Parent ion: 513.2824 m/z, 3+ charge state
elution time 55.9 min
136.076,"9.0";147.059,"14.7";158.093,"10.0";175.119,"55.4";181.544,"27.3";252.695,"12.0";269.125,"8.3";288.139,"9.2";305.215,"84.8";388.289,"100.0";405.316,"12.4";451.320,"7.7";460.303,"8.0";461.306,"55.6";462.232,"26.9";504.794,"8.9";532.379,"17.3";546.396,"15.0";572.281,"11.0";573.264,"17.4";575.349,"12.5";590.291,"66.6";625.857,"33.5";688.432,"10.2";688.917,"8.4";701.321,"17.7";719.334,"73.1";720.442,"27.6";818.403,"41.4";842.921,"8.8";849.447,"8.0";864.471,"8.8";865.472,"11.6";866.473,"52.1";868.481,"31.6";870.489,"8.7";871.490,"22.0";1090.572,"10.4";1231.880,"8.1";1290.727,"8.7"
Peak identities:
| m/z | ion |
|---|---|
| 175.119 | y(1) +R |
| 462.232 | y(4) +SAE |
| 590.291 | y(5) +Q |
| 719.334 | y(6) +E |
| 818.403 | y(7) +V |
| 625.857 | y(8)++ +K[TMTpro] |
| 288.139 | b(3) +CAI |
| 720.442 | b(4) +K[TMTpro] |
| 158.093 | y(1)-NH3 |
| 572.281 | y(5)-H2O |
| 573.264 | y(5)-NH3 |
| 701.321 | y(6)-H2O |
| 147.059 | a(2) |
| 532.379 | int K[TMTpro]V |
| 546.396 | int IK[TMTpro] |
| 305.215 | intact tag |
Best match: CAIK[TMTpro]VEQSAER
Confidence: very high
Other contenders: -
PTMs: a TMTpro tag on K4
Precursor mass error: -0.1 ppm
Backbone bonds with an ion: 6 of 10
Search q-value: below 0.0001
Observed mass: 1536.825 Da

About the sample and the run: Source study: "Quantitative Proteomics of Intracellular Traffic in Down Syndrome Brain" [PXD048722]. In terms of species, the sample is from Mus musculus. Conditions of this sample: strain: Ts65Dn x B6C3F1 offspring; material: cerebral cortex synaptic fraction; extract: Triton-insoluble synaptic fraction. Cleavage enzyme: trypsin. Mass spectrometer: Orbitrap Fusion.